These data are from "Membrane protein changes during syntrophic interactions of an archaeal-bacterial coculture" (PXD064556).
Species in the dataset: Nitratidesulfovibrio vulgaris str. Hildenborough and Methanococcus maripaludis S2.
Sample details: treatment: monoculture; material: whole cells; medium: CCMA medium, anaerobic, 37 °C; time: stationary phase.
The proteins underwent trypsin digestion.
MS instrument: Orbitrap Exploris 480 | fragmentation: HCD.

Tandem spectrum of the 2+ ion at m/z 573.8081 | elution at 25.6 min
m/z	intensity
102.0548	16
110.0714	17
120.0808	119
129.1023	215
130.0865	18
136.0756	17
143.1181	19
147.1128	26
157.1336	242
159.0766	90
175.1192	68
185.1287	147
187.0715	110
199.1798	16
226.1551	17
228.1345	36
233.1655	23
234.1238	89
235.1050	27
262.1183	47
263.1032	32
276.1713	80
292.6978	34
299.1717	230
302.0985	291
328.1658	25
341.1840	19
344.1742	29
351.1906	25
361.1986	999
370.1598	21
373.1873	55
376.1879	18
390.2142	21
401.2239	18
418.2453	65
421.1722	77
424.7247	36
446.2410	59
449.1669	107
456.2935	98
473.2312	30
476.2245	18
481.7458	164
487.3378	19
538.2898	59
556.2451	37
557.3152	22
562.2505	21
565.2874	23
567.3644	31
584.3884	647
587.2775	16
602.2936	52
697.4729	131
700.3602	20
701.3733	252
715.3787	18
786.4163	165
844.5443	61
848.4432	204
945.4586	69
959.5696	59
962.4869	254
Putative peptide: ALNFKPDWR, very strong, 99%
Formula: C54H79N15O13 | Monoisotopic mass: 1145.5982 Da | Bonds covered: 7 of 8 | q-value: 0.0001 | Protein: Energy conserving hydrogenase A large subunit (ehaO, Q6LX90) | Protein's organism: Methanococcus maripaludis
Labelled peaks: y2 = 361.1986, y7 = 962.4869, y5 = 701.3733, a2 = 157.1336, b3 = 299.1717, y6 = 848.4432, b7 = 786.4163, y7^2 = 481.7458, b2 = 185.1287, immonium F = 120.0808, internal-NF-28 = 234.1238, internal-FK = 276.1713, y7-17 = 945.4586, y1 = 175.1192, a4 = 418.2453, b4 = 446.2410, y8^2 = 538.2898, internal-NF = 262.1183, y6^2 = 424.7247, internal-LN = 228.1345, y7-17^2 = 473.2312, y2-17 = 344.1742, y5^2 = 351.1906, internal-NFK = 390.2142, internal-KPD = 341.1840, y3 = 476.2245, internal-KP = 226.1551